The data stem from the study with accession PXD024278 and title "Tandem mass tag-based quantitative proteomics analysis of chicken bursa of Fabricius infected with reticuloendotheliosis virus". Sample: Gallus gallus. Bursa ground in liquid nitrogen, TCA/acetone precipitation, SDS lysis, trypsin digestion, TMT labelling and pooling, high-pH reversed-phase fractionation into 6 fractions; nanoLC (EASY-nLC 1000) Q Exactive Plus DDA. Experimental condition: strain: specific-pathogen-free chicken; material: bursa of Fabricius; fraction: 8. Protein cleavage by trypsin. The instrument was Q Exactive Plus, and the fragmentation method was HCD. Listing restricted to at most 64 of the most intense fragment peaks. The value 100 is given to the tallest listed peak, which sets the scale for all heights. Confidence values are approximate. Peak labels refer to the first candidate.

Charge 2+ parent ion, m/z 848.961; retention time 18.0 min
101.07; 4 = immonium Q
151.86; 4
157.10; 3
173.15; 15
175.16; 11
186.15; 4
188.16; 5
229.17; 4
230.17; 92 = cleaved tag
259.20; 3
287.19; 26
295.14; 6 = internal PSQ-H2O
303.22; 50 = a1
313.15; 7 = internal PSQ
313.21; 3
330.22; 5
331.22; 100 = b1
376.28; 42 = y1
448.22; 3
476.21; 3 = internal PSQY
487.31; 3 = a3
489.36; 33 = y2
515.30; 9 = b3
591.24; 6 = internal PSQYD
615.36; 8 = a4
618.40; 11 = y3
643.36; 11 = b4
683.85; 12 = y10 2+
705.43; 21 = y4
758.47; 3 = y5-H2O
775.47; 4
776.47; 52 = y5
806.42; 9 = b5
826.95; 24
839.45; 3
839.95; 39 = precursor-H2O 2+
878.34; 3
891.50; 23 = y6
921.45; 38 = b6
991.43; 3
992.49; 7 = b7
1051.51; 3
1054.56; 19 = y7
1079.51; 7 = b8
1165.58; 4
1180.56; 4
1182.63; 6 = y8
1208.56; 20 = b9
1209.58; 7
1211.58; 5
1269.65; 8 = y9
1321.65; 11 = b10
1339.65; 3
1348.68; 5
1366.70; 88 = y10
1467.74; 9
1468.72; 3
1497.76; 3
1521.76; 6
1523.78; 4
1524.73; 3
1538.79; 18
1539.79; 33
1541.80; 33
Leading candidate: [+229.1629]-TPSQYDASELK[+229.1629] (confidence 99%)
Modifications: a TMT 6/10/11-plex tag on the N-terminus and a TMT 6/10/11-plex tag on K11 | Elemental formula: C69[13C]8H123N15[15N]2O25 | Theoretical neutral mass: 1695.9085 Da | Matched intensity: 74% | Protein: Annexin A2 (ANXA2, P17785) | Position in protein: 105-115 | Species: Gallus gallus | Neutral mass: 1695.907 Da | Residues the ladder does not order: none